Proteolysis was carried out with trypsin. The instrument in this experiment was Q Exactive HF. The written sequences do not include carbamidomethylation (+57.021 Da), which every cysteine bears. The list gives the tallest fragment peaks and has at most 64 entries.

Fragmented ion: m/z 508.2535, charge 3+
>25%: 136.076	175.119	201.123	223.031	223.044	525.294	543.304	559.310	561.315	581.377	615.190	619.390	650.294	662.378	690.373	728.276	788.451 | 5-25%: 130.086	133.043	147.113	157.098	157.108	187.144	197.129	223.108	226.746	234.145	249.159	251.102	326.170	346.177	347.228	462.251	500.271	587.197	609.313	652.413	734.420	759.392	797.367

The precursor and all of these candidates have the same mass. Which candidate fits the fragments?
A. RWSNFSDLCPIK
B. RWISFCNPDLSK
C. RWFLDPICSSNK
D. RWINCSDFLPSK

Candidate B. Count the b and y ions that match: 1 for A, 7 for B, 1 for C and 2 for D.

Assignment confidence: 0.99
What each peak is: 147.11 is y1, 234.15 is y2, 347.23 is y3, 462.25 is y4, 559.31 is y5, 543.30 is b4, 690.37 is b5, 130.09 is y1-NH3, 525.29 is b4-H2O, 662.38 is a5, 326.17 is int PDL, 133.04 is imm. C(cam)